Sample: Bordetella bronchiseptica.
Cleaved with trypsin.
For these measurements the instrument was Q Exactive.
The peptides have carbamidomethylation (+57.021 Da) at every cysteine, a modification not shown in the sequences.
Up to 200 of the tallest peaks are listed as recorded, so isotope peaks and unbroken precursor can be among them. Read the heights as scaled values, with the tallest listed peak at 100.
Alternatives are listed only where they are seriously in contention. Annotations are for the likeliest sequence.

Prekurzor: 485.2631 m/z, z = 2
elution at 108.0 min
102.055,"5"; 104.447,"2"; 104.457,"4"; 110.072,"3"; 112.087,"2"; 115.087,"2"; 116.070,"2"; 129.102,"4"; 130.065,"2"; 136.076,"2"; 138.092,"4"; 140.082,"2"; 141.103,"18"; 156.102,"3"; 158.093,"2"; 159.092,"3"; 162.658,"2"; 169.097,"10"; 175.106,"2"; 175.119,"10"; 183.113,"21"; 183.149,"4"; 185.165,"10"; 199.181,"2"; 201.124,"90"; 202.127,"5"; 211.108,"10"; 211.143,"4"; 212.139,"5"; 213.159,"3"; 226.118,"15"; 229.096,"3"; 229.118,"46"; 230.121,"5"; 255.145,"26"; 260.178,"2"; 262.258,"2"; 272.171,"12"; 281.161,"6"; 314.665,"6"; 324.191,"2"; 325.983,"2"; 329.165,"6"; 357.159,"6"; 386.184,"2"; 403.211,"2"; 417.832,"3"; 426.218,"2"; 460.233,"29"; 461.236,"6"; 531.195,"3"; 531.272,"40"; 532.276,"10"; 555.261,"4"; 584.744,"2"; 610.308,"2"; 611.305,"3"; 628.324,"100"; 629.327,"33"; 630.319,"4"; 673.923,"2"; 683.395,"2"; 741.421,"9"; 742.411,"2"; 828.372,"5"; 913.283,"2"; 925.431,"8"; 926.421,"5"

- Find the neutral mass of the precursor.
  968.512 Da, i.e. (m/z − 1.00728) × 2.

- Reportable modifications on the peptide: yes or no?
  No reportable modification.

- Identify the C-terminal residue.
  Arginine, i.e. R.

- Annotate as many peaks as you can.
  102.055 (a1), 112.087 (immonium R-NH3), 141.103 (internal-PA-CO), 158.093 (y1-NH3), 169.097 (internal-PA), 175.119 (y1), 183.149 (internal-LP-CO), 201.124 (a2), 202.127 (a2 13C), 211.108 (b2-H2O), 211.143 (internal-LP), 226.118 (internal-PAG), 229.118 (b2), 230.121 (b2 13C), 255.145 (y2-NH3), 272.171 (y2), 314.665 (y6 2+), 324.191 (b3-H2O), 357.159 (internal-PAGM), 386.184 (y3-NH3), 403.211 (y3), 460.233 (y4), 461.236 (y4 13C), 531.272 (y5), 532.276 (y5 13C), 628.324 (y6), 629.327 (y6 13C)

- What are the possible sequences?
  1. EVLPAGMPR - 99%
Apparently also in the isolation window: VLISDPSWENHR [z=3] - 213.159 (b2), 426.218 (y3), 555.261 (y4), 828.372 (y6), 925.431 (y7)